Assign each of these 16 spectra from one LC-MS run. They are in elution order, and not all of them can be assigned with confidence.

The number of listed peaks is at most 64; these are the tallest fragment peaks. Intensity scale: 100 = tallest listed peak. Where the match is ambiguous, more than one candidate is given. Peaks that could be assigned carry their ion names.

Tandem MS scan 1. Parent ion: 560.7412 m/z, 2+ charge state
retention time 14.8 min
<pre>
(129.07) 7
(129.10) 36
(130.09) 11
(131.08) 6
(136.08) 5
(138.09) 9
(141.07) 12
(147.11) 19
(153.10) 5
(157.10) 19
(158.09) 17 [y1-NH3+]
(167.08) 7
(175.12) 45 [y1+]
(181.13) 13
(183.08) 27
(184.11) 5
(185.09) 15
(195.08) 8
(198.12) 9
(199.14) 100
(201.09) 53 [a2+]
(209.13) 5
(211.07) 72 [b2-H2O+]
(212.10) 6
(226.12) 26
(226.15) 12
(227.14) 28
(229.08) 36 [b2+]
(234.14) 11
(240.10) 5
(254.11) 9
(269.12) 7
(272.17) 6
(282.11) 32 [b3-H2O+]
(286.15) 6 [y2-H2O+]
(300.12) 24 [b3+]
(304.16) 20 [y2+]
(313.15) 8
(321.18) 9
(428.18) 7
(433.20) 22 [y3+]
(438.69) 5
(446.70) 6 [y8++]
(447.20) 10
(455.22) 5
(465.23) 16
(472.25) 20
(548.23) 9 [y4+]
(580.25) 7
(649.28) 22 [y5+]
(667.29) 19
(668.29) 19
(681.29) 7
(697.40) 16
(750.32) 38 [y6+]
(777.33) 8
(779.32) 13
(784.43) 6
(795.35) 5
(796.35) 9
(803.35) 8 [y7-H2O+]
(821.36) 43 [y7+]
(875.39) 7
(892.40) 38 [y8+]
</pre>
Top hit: (+26.02)-DSAATTDEER (confidence 85%)
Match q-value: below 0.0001 | Species: Homo sapiens | Residues the ladder does not order: D1-S2

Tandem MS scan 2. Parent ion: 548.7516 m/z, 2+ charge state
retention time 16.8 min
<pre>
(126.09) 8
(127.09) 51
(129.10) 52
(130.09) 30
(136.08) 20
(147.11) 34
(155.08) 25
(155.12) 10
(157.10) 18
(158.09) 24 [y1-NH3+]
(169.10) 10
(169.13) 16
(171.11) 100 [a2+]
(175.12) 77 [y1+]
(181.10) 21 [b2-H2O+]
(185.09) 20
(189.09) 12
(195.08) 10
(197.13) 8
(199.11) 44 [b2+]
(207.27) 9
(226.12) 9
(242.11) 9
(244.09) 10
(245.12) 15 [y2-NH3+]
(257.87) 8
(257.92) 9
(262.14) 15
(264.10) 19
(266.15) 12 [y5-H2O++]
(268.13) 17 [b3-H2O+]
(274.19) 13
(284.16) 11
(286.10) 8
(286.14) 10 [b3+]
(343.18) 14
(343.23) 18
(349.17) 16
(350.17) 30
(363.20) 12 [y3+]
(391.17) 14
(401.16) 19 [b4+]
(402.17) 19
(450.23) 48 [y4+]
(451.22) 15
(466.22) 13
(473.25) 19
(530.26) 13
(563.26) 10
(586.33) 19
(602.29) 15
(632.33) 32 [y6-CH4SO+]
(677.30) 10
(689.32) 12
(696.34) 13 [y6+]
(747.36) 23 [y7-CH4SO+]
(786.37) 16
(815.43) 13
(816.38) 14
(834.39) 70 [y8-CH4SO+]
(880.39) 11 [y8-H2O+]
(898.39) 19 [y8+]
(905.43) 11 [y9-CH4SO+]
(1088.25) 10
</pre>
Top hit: (+26.02)-TASDM(+15.99)VSTSR (confidence 85%)
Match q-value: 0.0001 | Species: Homo sapiens | Residues the ladder does not order: T1-A2, M5-V6, T8-S9

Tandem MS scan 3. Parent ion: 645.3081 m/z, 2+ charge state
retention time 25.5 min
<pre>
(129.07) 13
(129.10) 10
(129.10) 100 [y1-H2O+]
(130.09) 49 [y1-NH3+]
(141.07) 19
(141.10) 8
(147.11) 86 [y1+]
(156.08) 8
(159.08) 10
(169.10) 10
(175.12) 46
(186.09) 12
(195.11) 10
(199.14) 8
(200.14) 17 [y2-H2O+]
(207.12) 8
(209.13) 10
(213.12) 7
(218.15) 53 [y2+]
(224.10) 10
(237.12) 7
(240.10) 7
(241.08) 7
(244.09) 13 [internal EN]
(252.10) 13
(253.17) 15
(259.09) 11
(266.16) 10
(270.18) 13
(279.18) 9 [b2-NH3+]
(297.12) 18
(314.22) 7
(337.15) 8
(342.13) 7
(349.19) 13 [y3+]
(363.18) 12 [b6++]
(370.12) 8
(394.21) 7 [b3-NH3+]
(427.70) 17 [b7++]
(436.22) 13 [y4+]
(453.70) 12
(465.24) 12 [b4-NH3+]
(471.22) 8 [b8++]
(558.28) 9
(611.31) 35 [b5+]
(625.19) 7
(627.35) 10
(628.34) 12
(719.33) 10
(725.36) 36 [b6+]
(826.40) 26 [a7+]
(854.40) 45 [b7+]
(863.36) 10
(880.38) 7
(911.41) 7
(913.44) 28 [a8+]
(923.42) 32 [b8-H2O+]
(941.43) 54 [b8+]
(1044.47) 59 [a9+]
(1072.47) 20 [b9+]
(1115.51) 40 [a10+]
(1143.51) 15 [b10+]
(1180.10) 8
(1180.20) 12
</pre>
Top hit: (+26.02)-LRDAENESMAK (confidence 80%)

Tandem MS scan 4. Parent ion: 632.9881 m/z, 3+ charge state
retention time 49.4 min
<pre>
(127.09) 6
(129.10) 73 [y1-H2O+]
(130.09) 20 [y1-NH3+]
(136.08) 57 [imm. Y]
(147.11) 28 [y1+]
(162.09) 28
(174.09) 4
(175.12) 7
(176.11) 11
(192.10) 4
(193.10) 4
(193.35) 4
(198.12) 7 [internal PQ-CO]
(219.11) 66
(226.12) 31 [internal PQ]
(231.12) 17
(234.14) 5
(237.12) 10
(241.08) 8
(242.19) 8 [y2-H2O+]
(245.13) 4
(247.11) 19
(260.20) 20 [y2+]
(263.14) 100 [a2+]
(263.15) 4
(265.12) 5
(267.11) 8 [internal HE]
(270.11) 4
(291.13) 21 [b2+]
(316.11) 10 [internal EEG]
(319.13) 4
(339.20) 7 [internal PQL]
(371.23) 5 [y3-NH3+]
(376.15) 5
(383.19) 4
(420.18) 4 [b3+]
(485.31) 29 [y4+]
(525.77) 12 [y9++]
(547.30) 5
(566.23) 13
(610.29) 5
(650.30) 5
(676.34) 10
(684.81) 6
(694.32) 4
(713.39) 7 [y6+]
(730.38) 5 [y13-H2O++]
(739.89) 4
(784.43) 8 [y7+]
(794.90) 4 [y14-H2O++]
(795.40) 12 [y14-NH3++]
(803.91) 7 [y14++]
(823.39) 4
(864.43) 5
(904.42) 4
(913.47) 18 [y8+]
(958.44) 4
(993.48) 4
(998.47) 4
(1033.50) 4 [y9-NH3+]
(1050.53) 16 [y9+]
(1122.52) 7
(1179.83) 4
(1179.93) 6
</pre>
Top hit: (+26.02)-TYEEGLKHEANNPQLK (confidence 85%)
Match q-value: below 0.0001 | Species: Homo sapiens | Residues the ladder does not order: T1-Y2, E4-K7, P13-Q14

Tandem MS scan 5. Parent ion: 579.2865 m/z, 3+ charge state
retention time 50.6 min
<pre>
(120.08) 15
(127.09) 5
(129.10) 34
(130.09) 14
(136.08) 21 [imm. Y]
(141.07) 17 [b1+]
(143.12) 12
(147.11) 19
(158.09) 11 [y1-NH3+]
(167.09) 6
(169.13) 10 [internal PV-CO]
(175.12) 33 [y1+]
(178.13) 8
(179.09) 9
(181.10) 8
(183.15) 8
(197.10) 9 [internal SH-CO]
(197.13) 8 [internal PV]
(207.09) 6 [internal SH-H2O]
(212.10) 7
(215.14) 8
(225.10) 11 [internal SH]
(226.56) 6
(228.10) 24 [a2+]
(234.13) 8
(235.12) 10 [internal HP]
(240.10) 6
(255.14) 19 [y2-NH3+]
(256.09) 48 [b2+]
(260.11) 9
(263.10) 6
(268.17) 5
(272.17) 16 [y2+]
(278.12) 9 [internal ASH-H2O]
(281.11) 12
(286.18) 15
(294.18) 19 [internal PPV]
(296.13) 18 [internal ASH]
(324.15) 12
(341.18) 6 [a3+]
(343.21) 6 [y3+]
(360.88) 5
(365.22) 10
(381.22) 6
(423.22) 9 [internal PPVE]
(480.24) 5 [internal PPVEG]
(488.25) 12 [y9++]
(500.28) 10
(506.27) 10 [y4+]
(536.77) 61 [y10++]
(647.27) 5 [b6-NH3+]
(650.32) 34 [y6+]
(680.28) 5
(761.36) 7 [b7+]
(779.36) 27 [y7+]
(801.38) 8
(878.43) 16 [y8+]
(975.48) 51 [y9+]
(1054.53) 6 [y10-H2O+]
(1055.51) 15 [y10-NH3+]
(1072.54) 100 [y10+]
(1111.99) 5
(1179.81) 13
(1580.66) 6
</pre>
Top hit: (+26.02)-NDIASHPPVEGSYAPR (confidence 90%)
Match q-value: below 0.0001 | Species: Homo sapiens | Residues the ladder does not order: I3-H6, G11-S12

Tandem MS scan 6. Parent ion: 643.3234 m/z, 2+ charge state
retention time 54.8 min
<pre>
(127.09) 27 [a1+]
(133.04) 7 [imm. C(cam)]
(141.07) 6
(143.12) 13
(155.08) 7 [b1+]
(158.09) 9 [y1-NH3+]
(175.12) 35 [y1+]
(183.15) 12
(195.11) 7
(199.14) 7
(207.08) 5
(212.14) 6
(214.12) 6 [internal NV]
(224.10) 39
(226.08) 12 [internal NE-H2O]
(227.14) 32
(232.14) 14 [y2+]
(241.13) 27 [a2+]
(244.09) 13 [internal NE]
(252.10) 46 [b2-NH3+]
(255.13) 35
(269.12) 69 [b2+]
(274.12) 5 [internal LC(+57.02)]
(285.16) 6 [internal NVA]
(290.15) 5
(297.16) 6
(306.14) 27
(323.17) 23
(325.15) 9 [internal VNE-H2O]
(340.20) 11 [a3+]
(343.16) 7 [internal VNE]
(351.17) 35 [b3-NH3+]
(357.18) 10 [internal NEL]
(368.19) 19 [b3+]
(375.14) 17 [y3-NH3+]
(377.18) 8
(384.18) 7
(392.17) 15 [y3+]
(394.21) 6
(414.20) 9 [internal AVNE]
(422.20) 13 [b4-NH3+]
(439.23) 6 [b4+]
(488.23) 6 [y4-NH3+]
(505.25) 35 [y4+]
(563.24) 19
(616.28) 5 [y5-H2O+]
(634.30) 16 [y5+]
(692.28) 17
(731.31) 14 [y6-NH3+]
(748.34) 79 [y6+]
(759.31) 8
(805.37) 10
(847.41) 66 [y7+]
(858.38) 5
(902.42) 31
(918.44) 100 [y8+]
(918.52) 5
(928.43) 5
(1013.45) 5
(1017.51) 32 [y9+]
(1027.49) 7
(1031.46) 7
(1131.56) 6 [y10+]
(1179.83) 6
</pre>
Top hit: (+26.02)-QNVAVNELC(+57.02)GR (confidence 90%)
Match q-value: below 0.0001 | Species: Homo sapiens | Residues the ladder does not order: none

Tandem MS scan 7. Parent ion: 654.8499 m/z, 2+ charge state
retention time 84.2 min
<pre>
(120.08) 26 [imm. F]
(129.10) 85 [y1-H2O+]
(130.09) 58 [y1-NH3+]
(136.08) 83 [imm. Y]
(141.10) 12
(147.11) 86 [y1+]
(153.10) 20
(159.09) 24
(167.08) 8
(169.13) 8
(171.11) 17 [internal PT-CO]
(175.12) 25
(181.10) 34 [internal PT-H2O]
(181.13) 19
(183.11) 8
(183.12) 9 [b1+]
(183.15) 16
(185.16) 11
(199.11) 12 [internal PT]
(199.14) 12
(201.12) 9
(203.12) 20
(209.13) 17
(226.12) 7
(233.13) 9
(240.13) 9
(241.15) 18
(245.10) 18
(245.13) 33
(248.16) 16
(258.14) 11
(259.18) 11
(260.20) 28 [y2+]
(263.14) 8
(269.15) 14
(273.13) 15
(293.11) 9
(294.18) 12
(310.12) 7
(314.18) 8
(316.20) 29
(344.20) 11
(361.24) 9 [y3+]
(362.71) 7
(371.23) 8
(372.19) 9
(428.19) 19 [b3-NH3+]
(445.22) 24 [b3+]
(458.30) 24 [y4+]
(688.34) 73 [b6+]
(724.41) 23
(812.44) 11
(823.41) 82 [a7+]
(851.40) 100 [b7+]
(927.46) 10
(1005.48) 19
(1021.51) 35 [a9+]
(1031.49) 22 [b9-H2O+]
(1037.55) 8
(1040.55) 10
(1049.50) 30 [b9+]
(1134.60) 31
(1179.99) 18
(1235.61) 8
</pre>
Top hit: (+26.02)-RFDVSGYPTLK (confidence 45%) / (+26.02)-RFDVSGYPTIK (confidence 45%)
The I/L forms fit the peaks equally well.

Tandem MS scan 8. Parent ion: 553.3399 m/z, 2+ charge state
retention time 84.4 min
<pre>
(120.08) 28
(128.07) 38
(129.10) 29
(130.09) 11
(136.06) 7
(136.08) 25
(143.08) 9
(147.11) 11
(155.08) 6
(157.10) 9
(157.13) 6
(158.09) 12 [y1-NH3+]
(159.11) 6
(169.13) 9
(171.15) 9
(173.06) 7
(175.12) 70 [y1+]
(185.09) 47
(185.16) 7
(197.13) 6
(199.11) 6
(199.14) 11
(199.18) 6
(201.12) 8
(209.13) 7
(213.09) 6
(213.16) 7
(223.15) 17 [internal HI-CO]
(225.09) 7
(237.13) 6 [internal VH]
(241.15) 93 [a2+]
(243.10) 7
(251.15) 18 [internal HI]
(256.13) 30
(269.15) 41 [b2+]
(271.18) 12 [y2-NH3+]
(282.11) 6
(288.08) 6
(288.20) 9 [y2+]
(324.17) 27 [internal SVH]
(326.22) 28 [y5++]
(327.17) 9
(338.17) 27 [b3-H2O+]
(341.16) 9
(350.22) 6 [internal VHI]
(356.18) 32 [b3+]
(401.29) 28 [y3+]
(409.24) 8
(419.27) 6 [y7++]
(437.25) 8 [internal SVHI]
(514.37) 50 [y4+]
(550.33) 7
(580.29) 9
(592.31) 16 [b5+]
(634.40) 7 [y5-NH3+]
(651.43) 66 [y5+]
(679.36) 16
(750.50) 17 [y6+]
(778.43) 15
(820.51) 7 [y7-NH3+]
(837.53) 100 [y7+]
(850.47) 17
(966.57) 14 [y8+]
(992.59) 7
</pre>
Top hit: (+26.02)-LESVHIILR (confidence 90%)
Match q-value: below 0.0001 | Species: Homo sapiens | Residues the ladder does not order: none

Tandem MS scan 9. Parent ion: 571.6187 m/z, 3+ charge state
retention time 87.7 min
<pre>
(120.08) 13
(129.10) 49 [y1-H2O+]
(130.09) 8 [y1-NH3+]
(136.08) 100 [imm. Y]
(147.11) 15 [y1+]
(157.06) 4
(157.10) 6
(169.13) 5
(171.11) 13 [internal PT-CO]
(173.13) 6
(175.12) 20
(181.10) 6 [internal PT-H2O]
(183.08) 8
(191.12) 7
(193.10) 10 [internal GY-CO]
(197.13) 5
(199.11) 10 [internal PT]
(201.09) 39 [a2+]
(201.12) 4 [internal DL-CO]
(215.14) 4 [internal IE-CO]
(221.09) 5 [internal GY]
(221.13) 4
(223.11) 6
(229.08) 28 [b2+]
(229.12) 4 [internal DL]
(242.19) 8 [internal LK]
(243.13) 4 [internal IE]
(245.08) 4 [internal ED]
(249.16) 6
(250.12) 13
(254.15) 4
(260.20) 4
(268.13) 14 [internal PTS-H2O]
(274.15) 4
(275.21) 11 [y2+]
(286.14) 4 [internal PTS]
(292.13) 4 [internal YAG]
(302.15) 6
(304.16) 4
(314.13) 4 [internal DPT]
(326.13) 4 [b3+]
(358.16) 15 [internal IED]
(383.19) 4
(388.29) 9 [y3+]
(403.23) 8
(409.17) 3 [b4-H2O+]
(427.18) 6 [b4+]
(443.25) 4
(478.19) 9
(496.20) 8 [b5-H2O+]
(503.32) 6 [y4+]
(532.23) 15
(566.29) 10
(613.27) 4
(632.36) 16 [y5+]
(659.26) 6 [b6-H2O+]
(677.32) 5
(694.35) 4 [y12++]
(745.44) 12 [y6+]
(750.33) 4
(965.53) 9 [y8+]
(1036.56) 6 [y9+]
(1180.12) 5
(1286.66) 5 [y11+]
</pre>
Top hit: (+26.02)-SDPTSYAGYIEDLKK (confidence 85%)
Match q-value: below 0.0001 | Species: Homo sapiens | Residues the ladder does not order: S1-D2, S5-Y6, G8-Y9

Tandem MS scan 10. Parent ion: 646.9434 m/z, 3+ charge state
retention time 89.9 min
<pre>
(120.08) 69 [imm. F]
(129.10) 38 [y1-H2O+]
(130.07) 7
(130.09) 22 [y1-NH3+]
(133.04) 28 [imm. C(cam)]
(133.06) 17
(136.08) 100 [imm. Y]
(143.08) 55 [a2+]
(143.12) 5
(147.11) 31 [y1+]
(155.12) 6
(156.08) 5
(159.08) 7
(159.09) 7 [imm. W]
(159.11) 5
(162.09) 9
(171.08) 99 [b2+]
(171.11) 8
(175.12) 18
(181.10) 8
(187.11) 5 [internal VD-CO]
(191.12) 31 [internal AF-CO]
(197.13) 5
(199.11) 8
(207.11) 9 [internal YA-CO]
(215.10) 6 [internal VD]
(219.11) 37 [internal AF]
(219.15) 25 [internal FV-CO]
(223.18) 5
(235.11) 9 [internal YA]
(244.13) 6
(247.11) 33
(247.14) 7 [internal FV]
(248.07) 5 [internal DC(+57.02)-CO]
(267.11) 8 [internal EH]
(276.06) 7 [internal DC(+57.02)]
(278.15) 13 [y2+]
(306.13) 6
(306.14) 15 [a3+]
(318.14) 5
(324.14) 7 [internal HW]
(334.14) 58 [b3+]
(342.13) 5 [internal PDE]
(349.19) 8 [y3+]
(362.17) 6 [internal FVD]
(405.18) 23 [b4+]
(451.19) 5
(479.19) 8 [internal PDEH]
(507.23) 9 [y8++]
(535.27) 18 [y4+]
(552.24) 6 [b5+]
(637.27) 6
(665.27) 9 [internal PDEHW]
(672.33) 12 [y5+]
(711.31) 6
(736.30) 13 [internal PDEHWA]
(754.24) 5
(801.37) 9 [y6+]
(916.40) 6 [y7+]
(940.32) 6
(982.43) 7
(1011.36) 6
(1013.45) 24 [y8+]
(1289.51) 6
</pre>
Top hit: (+26.02)-SGYAFVDC(+57.02)PDEHWAMK (confidence 90%)
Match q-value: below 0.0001 | Species: Homo sapiens | Residues the ladder does not order: S1-G2, V6-C8

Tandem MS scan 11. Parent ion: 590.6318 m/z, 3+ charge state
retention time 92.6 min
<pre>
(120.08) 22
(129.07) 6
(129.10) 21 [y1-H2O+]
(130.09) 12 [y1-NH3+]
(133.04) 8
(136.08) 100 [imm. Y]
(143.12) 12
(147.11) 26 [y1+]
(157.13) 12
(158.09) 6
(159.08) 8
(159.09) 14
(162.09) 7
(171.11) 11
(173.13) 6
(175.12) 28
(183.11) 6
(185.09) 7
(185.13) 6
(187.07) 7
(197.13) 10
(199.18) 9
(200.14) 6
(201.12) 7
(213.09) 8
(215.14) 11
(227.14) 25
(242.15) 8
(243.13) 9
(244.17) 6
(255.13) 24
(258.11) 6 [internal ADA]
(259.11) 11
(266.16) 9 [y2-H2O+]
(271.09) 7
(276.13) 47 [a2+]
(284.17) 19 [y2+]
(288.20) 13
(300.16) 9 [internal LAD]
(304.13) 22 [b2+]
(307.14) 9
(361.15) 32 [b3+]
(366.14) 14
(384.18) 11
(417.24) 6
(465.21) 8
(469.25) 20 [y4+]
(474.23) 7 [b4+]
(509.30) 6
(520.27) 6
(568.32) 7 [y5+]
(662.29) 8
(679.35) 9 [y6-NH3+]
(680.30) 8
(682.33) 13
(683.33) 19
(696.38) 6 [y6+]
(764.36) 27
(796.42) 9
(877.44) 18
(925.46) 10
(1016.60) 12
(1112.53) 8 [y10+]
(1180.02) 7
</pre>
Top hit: (+26.02)-NYGILADATEQVGQHK (confidence 85%)
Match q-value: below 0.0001 | Species: Homo sapiens | Residues the ladder does not order: N1-Y2, L5-A6, D7-E10, G13-Q14

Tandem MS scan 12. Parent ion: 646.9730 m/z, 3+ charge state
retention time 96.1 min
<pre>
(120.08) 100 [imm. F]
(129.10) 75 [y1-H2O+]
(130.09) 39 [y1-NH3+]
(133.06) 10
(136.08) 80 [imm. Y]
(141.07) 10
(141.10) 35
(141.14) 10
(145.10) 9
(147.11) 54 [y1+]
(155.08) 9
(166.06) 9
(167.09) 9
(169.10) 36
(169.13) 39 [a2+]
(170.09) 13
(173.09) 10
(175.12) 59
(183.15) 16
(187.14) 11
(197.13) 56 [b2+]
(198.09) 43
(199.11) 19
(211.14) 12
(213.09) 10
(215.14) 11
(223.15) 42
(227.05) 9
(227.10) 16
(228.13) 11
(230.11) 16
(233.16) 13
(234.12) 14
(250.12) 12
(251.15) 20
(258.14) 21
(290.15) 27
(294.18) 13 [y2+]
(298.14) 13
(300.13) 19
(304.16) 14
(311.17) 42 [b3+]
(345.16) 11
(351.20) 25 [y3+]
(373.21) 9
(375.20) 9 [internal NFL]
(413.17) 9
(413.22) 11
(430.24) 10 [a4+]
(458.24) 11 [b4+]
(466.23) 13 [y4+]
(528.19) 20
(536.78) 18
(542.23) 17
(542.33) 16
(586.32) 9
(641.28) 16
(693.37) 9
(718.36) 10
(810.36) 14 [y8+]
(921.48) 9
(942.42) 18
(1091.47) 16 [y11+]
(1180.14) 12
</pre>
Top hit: (+26.02)-IGNFLNYGSHTGDADGFK (confidence 90%)
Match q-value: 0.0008 | Species: Homo sapiens | Residues the ladder does not order: I1-G2, L5-Y7, G8-H10, T11-A14

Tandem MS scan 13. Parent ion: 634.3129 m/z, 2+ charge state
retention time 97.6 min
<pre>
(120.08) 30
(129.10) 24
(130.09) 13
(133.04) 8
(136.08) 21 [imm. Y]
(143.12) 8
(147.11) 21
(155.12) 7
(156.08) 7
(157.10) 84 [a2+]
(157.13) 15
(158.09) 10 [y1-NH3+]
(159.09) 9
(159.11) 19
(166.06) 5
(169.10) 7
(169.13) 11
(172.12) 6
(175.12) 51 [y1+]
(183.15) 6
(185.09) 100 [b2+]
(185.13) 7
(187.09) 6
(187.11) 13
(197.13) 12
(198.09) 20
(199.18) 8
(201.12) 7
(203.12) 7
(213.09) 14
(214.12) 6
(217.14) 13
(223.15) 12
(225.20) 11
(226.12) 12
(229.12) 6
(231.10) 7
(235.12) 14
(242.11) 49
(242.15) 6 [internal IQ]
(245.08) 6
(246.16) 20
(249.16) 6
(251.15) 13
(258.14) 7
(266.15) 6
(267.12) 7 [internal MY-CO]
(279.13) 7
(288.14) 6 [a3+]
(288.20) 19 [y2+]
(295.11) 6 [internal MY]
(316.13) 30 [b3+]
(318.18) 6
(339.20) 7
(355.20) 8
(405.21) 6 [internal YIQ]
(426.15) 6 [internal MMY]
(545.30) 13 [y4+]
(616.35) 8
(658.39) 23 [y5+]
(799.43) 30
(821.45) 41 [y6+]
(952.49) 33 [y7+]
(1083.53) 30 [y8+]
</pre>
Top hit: (+26.02)-SAMMYIQELR (confidence 75%)

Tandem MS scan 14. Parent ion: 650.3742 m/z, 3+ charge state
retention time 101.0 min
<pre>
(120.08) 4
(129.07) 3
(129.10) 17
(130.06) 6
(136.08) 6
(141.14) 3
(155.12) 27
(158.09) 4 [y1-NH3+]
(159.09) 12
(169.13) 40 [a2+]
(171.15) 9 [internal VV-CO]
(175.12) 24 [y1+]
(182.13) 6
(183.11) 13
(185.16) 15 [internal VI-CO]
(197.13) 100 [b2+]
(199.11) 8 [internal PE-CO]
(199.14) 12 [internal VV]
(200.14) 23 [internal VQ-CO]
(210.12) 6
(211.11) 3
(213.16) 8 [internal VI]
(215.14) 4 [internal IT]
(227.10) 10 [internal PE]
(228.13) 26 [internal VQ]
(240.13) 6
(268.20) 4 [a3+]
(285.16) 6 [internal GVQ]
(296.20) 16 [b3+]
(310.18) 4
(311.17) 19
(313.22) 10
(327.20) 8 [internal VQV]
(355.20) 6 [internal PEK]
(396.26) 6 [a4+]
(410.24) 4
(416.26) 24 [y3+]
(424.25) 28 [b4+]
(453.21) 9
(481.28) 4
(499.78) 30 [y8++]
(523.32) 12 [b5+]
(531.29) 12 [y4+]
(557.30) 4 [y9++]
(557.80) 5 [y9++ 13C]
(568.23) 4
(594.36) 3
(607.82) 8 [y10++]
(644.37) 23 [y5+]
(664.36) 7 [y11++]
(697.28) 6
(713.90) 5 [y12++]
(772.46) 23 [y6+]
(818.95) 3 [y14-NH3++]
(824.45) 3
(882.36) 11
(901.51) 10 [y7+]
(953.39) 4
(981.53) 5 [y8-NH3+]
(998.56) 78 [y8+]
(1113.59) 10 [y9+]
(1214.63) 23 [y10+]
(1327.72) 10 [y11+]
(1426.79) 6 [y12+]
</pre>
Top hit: (+26.02)-LGVQVVITDPEKLDQIR (confidence 90%)
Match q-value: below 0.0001 | Species: Homo sapiens | Residues the ladder does not order: L1-G2, Q15-I16

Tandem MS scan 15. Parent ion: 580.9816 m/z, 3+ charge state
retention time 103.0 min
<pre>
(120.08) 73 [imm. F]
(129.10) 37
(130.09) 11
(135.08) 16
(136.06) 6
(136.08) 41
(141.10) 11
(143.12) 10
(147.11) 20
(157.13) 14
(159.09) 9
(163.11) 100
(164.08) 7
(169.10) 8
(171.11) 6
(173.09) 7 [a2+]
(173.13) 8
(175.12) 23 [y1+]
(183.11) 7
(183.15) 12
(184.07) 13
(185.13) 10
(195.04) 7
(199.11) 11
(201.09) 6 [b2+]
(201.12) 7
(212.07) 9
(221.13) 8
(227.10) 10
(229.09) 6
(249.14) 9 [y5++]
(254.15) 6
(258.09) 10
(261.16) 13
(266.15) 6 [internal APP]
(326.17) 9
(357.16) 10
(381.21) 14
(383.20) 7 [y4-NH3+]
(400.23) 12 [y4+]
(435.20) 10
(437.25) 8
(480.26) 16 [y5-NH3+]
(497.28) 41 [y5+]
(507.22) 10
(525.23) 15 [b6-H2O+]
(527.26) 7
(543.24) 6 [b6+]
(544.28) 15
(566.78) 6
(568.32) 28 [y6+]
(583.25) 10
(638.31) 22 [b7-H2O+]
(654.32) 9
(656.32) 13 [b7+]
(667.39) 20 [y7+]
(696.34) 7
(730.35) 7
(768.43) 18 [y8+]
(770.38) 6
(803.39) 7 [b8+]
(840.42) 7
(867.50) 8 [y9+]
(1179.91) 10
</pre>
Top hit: (+26.02)-SSGPTSLFAVTVAPPGAR (confidence 80%)

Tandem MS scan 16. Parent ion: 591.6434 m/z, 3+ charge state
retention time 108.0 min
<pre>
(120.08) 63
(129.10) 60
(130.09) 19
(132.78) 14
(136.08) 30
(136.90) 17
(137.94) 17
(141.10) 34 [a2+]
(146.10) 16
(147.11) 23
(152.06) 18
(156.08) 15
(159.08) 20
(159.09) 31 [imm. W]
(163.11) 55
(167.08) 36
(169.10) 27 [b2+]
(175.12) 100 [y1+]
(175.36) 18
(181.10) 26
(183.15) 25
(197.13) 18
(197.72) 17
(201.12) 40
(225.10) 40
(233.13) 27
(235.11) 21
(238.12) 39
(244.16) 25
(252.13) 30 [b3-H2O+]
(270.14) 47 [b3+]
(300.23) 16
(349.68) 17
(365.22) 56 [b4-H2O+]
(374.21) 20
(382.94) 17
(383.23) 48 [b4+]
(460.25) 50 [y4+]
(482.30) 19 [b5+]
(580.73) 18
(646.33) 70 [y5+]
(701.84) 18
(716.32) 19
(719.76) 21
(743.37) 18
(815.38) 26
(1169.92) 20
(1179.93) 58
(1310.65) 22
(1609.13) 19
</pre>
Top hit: (+26.02)-AATIVATSEGSLWGLDR (confidence 40%)

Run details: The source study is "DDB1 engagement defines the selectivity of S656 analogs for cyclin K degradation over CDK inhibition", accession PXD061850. The sample material stems from Homo sapiens. The study characterises S656, a molecular glue degrader that drives CRL4-dependent degradation of cyclin K, found in a phenotypic screen of primary acute myeloid leukemia specimens. Whole-proteome mass spectrometry compared OCI-AML5 cells treated for 5 hours with 8 µM S656 or DMSO vehicle in biological triplicate. Recorded for this sample: strain: OCI-AML5; material: cells. Protease used: trypsin. Instrument = Q Exactive HF; fragmentation = HCD.